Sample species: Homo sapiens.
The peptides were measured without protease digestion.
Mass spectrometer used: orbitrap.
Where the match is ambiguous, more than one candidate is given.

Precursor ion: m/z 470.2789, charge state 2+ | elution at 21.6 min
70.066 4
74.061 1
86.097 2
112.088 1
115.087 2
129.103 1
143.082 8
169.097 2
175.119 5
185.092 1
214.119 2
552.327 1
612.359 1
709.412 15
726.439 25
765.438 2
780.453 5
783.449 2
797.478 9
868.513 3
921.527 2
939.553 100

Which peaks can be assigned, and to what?
| m/z | ion |
|---|---|
| 175.119 | y1 +R |
| 726.439 | y6 |
| 797.478 | y7 +A |
| 868.513 | y8 +A |
| 143.082 | b2 +AA |
| 214.119 | b3 +A |
| 765.438 | b8 |
| 612.359 | y5-NH3 |
| 709.412 | y6-NH3 |
| 780.453 | y7-NH3 |
| 115.087 | a2 |
| 939.553 | parent |
| 169.097 | int. AP |
| 552.327 | int. PGQLR |
| 70.066 | imm(P) |
| 86.097 | imm(L/I) |
| 112.088 | imm(R-NH3) |

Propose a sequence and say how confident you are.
{"AAAPGQLRR": 0.99}

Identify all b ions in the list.
b2, b3 and b8.

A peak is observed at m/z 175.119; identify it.
The ion y1 gives the peak at m/z 175.119; it corresponds to the last residue (R), charge 1+.

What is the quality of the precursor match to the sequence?
+2.4 ppm, based on a calculated m/z of 470.2778.

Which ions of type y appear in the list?
y1, y6, y7 and y8.